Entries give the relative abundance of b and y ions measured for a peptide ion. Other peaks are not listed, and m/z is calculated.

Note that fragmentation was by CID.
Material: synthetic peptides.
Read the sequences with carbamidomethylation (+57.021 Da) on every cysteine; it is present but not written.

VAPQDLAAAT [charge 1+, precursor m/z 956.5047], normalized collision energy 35
511.251 Th / 1 "b5"; 624.335 Th / 6 "b6"; 695.372 Th / 15 "b7"
766.409 Th / 39 "b8"; 786.399 Th / 37 "y8"; 837.446 Th / 100 "b9"

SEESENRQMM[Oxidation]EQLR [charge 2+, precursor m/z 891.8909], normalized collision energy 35
416.262 Th / 33 "y3"; 611.295 Th / 67 "y9^2"; 719.332 Th / 100 "y11^2"
783.854 Th / 100 "y12^2"

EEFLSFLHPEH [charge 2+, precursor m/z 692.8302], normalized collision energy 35
259.092 Th / 10 "b2"; 285.119 Th / 4 "y2"; 382.172 Th / 49 "y3"
390.195 Th / 2 "y6^2"; 406.161 Th / 12 "b3"; 490.253 Th / 10 "y8^2"
502.248 Th / 8 "b8^2"; 519.231 Th / 31 "y4"; 550.774 Th / 2 "b9^2"
563.788 Th / 51 "y9^2"; 606.277 Th / 6 "b5"; 615.295 Th / 4 "b10^2"
628.309 Th / 10 "y10^2"; 632.315 Th / 31 "y5"; 753.345 Th / 8 "b6"
779.383 Th / 39 "y6"; 866.429 Th / 100 "b7"; 979.500 Th / 22 "y8"
1003.488 Th / 41 "b8"; 1126.568 Th / 14 "y9"; 1229.584 Th / 10 "b10"

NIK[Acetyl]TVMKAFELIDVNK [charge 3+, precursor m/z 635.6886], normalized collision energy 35
199.624 Th / 6 "b3^2"; 228.134 Th / 6 "b2"; 261.156 Th / 6 "y2"
294.671 Th / 2 "y5^2"; 351.213 Th / 2 "y6^2"; 360.224 Th / 5 "y3"
398.240 Th / 13 "b3"; 415.735 Th / 2 "y7^2"; 429.249 Th / 5 "b7^2"
464.768 Th / 12 "b8^2"; 475.251 Th / 25 "y4"; 489.269 Th / 6 "y8^2"
499.287 Th / 5 "b4"; 524.787 Th / 8 "y9^2"; 538.302 Th / 10 "b9^2"
588.335 Th / 38 "y5"; 588.835 Th / 15 "y10^2"; 598.356 Th / 11 "b5"
602.823 Th / 33 "b10^2"; 654.355 Th / 5 "y11^2"; 659.365 Th / 43 "b11^2"
701.419 Th / 25 "y6"; 703.889 Th / 10 "y12^2"; 715.907 Th / 32 "b12^2"
729.396 Th / 8 "b6"; 754.413 Th / 33 "y13^2"; 773.421 Th / 10 "b13^2"
822.955 Th / 7 "b14^2"; 830.462 Th / 26 "y7"; 839.466 Th / 100 "y14^2"
857.491 Th / 1 "b7"; 879.977 Th / 4 "b15^2"; 896.008 Th / 3 "y15^2"
928.528 Th / 6 "b8"; 977.530 Th / 6 "y8"; 1048.567 Th / 1 "y9"
1075.597 Th / 4 "b9"; 1204.639 Th / 3 "b10"; 1317.724 Th / 1 "b11"

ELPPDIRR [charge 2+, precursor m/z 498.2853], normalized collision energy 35
175.119 Th / 10 "y1"; 280.169 Th / 3 "y4^2"; 328.696 Th / 3 "y5^2"
377.222 Th / 100 "y6^2"; 433.764 Th / 29 "y7^2"; 444.304 Th / 16 "y3"
656.384 Th / 5 "y5"; 753.437 Th / 7 "y6"; 821.452 Th / 10 "b7"
866.521 Th / 3 "y7"

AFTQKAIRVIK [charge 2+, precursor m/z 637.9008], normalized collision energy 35
219.113 Th / 9 "b2"; 260.197 Th / 6 "y2"; 288.661 Th / 3 "b5^2"
320.160 Th / 4 "b3"; 324.179 Th / 1 "b6^2"; 350.247 Th / 2 "y6^2"
359.265 Th / 14 "y3"; 414.295 Th / 5 "y7^2"; 448.219 Th / 8 "b4"
458.772 Th / 16 "b8^2"; 478.324 Th / 6 "y8^2"; 508.306 Th / 29 "b9^2"
515.366 Th / 32 "y4"; 528.848 Th / 65 "y9^2"; 564.848 Th / 60 "b10^2"
576.314 Th / 11 "b5"; 602.382 Th / 22 "y10^2"; 628.450 Th / 100 "y5"
647.351 Th / 8 "b6"; 699.488 Th / 69 "y6"; 760.435 Th / 14 "b7"
827.583 Th / 34 "y7"; 916.536 Th / 38 "b8"; 955.641 Th / 14 "y8"
1015.605 Th / 23 "b9"; 1056.689 Th / 12 "y9"; 1128.689 Th / 26 "b10"

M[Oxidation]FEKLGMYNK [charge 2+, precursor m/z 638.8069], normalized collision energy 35
261.156 Th / 21 "y2"; 295.111 Th / 36 "b2"; 424.219 Th / 79 "y3"
491.755 Th / 14 "y8^2"; 552.249 Th / 36 "b4"; 555.260 Th / 29 "y4"
565.754 Th / 29 "b9^2"; 612.281 Th / 100 "y5"; 665.333 Th / 29 "b5"
722.354 Th / 7 "b6"; 725.365 Th / 71 "y6"; 853.395 Th / 93 "b7"
982.503 Th / 64 "y8"; 1016.458 Th / 36 "b8"; 1129.571 Th / 21 "y9"
1130.501 Th / 50 "b9"

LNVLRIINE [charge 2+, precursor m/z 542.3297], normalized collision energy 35
228.134 Th / 33 "b2"; 262.103 Th / 42 "y2"; 298.698 Th / 5 "b5^2"
327.203 Th / 19 "b3"; 355.240 Th / 5 "b6^2"; 375.187 Th / 9 "y3"
379.232 Th / 2 "y6^2"; 411.782 Th / 11 "b7^2"; 428.766 Th / 7 "y7^2"
440.287 Th / 9 "b4"; 468.803 Th / 33 "b8^2"; 485.788 Th / 12 "y8^2"
488.271 Th / 16 "y4"; 596.388 Th / 12 "b5"; 644.373 Th / 20 "y5"
709.472 Th / 23 "b6"; 757.457 Th / 43 "y6"; 822.556 Th / 100 "b7"
856.525 Th / 38 "y7"; 936.599 Th / 16 "b8"; 970.568 Th / 3 "y8"